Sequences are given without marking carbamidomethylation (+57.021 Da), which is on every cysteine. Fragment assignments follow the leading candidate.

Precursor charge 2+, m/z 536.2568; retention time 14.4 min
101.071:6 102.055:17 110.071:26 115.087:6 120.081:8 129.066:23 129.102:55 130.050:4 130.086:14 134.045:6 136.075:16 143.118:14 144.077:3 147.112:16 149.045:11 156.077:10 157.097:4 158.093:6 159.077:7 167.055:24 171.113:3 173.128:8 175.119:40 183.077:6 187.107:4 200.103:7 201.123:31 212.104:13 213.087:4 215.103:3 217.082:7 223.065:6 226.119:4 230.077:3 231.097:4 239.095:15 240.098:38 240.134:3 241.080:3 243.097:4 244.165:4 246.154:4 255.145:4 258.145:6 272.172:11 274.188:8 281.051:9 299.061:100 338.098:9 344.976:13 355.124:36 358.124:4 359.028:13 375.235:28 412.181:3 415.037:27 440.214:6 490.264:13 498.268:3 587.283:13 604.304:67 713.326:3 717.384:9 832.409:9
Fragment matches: 175.119 is y1+ +R, 274.188 is y2+ +V, 375.235 is y3+ +T, 490.264 is y4+ +D, 604.304 is y5+ +N, 717.384 is y6+ +I, 832.409 is y7+ +D, 240.098 is b2+ +(-17.03)-QQ, 355.124 is b3+ +D, 158.093 is y1-NH3+, 587.283 is y5-NH3+, 338.098 is b3-NH3+, 212.104 is a2+, 101.071 is imm(Q)
Matches:
  (-17.03)-QQDINDTVR, 99%
Calculated mass: 1070.4993 Da
Precursor mass error: -0.2 ppm
Matched intensity: 33%
Bonds covered: 7 of 8
From protein: Transcription termination factor 4, mitochondrial (MTERF4, Q7Z6M4)
Species: Homo sapiens

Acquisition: Material from Homo sapiens was analysed. The sample: run type: fraction series; material: post-mortem brain tissue; clinical group: dementia; fraction: ERLIC fraction 17. Protein cleavage by trypsin. The fragmentation method was HCD.